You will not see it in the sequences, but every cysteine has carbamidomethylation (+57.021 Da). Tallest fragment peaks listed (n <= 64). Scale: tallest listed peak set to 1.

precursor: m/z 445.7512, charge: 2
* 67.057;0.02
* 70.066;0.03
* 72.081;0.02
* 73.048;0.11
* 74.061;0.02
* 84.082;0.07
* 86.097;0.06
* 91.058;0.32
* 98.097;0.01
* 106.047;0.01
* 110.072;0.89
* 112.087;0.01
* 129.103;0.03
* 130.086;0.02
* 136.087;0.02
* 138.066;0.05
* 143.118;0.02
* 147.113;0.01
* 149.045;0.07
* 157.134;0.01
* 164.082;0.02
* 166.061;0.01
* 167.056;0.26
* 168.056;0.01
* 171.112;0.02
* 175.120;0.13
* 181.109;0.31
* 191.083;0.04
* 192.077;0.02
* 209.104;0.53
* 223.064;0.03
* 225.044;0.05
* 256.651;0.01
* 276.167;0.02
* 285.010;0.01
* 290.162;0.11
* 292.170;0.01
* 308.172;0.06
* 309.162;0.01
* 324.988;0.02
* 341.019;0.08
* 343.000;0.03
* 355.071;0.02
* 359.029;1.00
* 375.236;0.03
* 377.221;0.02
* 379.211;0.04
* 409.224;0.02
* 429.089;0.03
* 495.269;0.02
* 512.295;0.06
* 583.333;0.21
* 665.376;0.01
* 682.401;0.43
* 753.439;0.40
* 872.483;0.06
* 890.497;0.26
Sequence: HAVAHTVR 99%
Mods: none
Molecular formula: C38H63N15O10
Precursor error: -0.4 ppm
Taxon: Streptomyces rimosus
Observed mass: 889.488 Da
Residues whose order the peaks leave open: none
Peak assignments: immonium V (72.081); immonium T (74.061); immonium H (110.072); immonium R-NH3 (112.087); int. AV-CO (143.118); int. AV (171.112); y1 (175.120); a2 (181.109); b2 (209.104); y4++ (256.651); b3-H2O (290.162); y5++ (292.170); b3 (308.172); b6++ (309.162); y3 (375.236); y7++ (377.221); b4 (379.211); int. VAHT (409.224); y4-NH3 (495.269); y4 (512.295); y5 (583.333); y6-NH3 (665.376); y6 (682.401); y7 (753.439); prec (890.497)

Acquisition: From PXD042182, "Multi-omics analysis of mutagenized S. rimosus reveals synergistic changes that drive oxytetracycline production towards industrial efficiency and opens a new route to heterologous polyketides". Origin (species): Streptomyces rimosus subsp. rimosus. Sample details: material: cells. Protease: trypsin. The instrument in this experiment was Q Exactive HF. Charge deconvolution was applied to those fragments whose charge was readable.